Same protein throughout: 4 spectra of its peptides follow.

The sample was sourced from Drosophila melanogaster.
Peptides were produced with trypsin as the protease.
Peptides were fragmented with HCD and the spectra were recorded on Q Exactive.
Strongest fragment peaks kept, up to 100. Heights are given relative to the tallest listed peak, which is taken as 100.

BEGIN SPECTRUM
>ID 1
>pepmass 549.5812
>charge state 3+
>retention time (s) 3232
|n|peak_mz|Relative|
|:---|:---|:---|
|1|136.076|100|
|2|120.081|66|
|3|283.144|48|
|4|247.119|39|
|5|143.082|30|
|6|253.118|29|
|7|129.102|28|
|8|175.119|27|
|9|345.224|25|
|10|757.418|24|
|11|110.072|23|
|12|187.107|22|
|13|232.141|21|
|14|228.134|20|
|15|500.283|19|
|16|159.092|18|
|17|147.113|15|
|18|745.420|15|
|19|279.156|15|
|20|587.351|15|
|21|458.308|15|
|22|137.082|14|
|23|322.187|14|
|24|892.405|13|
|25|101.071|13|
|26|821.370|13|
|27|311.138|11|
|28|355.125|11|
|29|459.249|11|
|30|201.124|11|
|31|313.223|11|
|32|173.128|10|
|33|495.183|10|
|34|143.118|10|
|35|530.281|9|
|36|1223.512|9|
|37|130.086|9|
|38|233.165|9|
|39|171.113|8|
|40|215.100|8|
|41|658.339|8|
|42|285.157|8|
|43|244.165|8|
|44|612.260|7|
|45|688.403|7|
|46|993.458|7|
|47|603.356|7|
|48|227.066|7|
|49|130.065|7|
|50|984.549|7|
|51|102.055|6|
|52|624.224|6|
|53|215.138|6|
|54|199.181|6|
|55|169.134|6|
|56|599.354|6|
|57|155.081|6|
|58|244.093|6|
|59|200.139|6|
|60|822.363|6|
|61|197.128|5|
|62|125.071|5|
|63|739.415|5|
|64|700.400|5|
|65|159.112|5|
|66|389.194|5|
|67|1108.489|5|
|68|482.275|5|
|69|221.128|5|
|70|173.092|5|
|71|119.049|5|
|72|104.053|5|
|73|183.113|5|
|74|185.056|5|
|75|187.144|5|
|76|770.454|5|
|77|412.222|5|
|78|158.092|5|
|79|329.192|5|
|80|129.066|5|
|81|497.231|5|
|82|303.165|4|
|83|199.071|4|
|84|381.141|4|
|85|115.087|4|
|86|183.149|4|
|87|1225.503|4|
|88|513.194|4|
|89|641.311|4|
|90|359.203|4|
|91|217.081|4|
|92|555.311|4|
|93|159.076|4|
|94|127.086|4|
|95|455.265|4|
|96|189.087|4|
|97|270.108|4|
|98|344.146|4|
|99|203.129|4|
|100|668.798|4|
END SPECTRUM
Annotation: y1 +R = 175.12, y2 +F = 322.19, y3 +H = 459.25, y4 +A = 530.28, y5 +Q = 658.34, y6 +M[+31.9898] = 821.37, y7 +A = 892.41, y8 +T = 993.46, y8²⁺ = 497.23, y9 +D = 1108.49, y10 +D = 1223.51, y10²⁺ = 612.26, y11²⁺ +I = 668.80, b2 +YF = 311.14, y1-NH3 = 158.09, y5-NH3 = 641.31, a2 = 283.14, int(IDD) = 344.15, Q immonium = 101.07, M immonium = 104.05, H immonium = 110.07, F immonium = 120.08, Y immonium = 136.08
Candidate: YFIDDTAM[+31.9898]QAHFR
Confidence: 90%

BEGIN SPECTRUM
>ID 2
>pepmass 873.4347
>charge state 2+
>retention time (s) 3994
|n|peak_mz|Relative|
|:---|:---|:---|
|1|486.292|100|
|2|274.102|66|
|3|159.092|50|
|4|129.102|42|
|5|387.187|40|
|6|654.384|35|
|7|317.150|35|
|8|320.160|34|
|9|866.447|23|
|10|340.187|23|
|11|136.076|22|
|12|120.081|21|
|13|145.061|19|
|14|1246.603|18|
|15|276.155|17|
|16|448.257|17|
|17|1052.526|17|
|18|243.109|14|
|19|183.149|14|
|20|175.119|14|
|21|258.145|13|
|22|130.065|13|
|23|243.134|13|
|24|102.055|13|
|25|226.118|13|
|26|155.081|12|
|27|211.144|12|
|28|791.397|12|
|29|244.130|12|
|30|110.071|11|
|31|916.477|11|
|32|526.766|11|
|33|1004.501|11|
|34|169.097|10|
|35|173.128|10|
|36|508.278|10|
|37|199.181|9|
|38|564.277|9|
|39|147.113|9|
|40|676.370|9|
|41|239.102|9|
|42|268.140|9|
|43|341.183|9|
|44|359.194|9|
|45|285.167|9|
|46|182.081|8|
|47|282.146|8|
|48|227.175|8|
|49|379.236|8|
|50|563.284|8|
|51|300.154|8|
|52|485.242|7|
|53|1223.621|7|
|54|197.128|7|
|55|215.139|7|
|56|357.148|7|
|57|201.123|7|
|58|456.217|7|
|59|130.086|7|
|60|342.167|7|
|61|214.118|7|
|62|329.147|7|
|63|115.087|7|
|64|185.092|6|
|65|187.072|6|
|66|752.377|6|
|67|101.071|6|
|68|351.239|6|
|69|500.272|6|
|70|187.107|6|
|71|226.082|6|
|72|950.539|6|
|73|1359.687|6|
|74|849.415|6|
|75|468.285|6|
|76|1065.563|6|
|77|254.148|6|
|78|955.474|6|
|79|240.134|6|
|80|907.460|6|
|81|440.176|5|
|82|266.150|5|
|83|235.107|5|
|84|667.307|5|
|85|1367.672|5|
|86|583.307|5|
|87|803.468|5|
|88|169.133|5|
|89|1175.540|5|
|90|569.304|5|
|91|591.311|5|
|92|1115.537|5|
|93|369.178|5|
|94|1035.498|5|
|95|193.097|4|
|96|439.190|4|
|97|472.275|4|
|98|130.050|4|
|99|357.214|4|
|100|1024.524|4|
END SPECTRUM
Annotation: y3 +PGF = 320.16, y4 +K = 448.26, y5 +D = 563.28, y6 +L = 676.37, y7 +D = 791.40, y9 +NV = 1004.50, y11 +NQ = 1246.60, y12 +I = 1359.69, b2 +SG = 145.06, b3 +E = 274.10, b4 +L = 387.19, b5 +I = 500.27, b9 = 955.47, y10-NH3 = 1115.54, b4-H2O = 369.18, a4 = 359.19, a5 = 472.28, int(GEL-H2O) = 282.15, int(GEL) = 300.15, int(NVD) = 329.15, int(DKP) = 341.18, int(LDK) = 357.21, int(NQNV) = 456.22, Q immonium = 101.07, E immonium = 102.06, F immonium = 120.08
Candidate: SGELINQNVDLDKPGF
Confidence: 99%

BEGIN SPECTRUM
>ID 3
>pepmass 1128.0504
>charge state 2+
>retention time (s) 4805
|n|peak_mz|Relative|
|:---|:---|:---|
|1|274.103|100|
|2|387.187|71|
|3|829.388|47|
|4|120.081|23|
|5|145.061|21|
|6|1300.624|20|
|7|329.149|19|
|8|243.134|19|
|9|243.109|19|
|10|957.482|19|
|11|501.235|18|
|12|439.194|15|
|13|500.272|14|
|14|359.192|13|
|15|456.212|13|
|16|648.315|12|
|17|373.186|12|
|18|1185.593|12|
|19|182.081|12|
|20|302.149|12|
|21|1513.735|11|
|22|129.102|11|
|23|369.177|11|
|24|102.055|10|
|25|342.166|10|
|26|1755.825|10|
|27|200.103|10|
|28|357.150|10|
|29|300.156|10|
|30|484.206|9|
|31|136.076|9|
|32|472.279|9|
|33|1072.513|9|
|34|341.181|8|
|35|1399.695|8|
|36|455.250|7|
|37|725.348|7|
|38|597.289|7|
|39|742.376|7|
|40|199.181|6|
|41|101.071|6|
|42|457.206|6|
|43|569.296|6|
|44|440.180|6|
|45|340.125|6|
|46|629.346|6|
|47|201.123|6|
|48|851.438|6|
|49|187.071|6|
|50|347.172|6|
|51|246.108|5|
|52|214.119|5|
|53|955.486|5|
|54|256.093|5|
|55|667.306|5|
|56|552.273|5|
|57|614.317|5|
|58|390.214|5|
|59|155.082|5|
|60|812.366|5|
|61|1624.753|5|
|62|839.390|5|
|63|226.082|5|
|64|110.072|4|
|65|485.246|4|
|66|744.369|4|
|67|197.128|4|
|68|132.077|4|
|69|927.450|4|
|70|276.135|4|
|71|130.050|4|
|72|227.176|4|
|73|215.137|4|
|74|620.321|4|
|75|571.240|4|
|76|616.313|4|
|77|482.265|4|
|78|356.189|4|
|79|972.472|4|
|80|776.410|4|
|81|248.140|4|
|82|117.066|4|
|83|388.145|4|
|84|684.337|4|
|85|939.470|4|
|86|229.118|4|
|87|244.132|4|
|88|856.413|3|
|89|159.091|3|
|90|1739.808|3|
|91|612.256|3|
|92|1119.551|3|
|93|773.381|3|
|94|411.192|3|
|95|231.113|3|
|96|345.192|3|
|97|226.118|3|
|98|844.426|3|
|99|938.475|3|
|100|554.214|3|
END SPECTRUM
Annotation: y1 +Y = 182.08, y2 +F = 329.15, y3 +Q = 457.21, y7 = 829.39, y8 +K = 957.48, y9 +D = 1072.51, y10 +L = 1185.59, y11 +D = 1300.62, y12 +V = 1399.70, y13 +N = 1513.74, y15 +NQ = 1755.83, b2 +SG = 145.06, b3 +E = 274.10, b4 +L = 387.19, b5 +I = 500.27, b6 +N = 614.32, b7 +Q = 742.38, b8 +N = 856.41, b9 +V = 955.49, y3-H2O = 439.19, y3-NH3 = 440.18, y7-NH3 = 812.37, y14-NH3 = 1624.75, b3-H2O = 256.09, b4-H2O = 369.18, b5-H2O = 482.27, b6-NH3 = 597.29, b7-NH3 = 725.35, b8-NH3 = 839.39, a2 = 117.07, a3 = 246.11, a4 = 359.19, a5 = 472.28, parent-NH3²⁺ = 1119.55, int(PG) = 155.08, int(GE) = 187.07, int(LI-CO) = 199.18, int(AQ) = 200.10, int(DL-CO) = 201.12, int(NV) = 214.12, int(EL-CO) = 215.14, int(LI) = 227.18, int(DL) = 229.12, int(NQ) = 243.11, int(EL) = 243.13, int(DK) = 244.13, int(QF-CO) = 248.14, int(QF) = 276.14, int(GEL) = 300.16, int(PGF) = 302.15, int(DKP) = 341.18, int(FAQ) = 347.17, int(NQN) = 357.15, int(PGFA) = 373.19, int(PGFAQF) = 648.32, Q immonium = 101.07, E immonium = 102.06, F immonium = 120.08, Y immonium = 136.08
Candidate: SGELINQNVDLDKPGFAQFY
Confidence: 99%

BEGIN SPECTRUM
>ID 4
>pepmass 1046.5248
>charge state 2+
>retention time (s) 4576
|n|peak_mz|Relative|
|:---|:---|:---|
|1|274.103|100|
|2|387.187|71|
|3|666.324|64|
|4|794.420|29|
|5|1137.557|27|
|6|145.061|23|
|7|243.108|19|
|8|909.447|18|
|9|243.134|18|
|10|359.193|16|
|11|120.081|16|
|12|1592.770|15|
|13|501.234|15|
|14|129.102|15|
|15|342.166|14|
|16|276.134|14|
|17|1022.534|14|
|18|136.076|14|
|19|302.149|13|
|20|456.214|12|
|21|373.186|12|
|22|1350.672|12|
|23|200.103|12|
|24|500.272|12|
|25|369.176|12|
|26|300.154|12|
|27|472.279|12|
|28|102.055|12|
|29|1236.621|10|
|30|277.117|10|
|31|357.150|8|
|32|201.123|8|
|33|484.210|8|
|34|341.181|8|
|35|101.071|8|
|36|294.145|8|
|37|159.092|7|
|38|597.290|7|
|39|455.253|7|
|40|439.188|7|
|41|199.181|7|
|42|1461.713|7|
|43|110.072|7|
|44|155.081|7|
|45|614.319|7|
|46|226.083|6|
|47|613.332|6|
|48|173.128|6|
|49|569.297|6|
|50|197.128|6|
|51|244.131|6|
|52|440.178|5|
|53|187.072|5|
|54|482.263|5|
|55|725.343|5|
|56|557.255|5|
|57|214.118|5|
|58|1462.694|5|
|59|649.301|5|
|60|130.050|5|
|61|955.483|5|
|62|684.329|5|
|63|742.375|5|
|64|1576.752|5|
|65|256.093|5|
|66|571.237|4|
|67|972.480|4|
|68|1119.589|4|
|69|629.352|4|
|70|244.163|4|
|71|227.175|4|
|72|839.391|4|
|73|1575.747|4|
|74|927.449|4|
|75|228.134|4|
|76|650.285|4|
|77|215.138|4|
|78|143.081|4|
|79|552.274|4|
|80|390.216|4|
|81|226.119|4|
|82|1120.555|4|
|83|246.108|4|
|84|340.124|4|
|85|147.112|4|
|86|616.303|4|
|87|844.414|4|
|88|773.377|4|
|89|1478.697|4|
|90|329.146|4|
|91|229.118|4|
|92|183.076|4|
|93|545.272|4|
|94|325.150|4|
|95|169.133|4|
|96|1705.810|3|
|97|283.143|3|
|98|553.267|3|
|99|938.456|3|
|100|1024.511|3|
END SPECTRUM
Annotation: y2 +QF = 294.15, y6 = 666.32, y7 +K = 794.42, y8 +D = 909.45, y9 +L = 1022.53, y10 +D = 1137.56, y11 +V = 1236.62, y12 +N = 1350.67, y14 +NQ = 1592.77, b2 +SG = 145.06, b3 +E = 274.10, b4 +L = 387.19, b5 +I = 500.27, b6 +N = 614.32, b7 +Q = 742.38, b9 +NV = 955.48, y2-H2O = 276.13, y2-NH3 = 277.12, y6-NH3 = 649.30, y13-NH3 = 1461.71, y14-NH3 = 1575.75, b3-H2O = 256.09, b4-H2O = 369.18, b5-H2O = 482.26, b6-NH3 = 597.29, b7-NH3 = 725.34, b8-NH3 = 839.39, b9-NH3 = 938.46, a3 = 246.11, a4 = 359.19, a5 = 472.28, int(PG) = 155.08, int(GE) = 187.07, int(LI-CO) = 199.18, int(AQ) = 200.10, int(DL-CO) = 201.12, int(NV) = 214.12, int(EL-CO) = 215.14, int(LI) = 227.18, int(IN) = 228.13, int(DL) = 229.12, int(NQ) = 243.11, int(EL) = 243.13, int(DK) = 244.13, int(GEL) = 300.15, int(PGF) = 302.15, int(NVD) = 329.15, int(DKP) = 341.18, int(NQN) = 357.15, int(PGFA) = 373.19, Q immonium = 101.07, E immonium = 102.06, F immonium = 120.08, y14-NH3 isotope = 1576.75
Candidate: SGELINQNVDLDKPGFAQF
Confidence: 99%

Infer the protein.
Zinc finger protein 593 homolog (CG3224, Q9W3Y0).

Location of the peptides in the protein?
SGELINQNVDLDKPGF (41-56), SGELINQNVDLDKPGFAQF (41-59), SGELINQNVDLDKPGFAQFY (41-60), YFIDDTAMQAHFR (67-79).

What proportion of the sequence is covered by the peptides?
20% of the protein: 33 of 162 residues.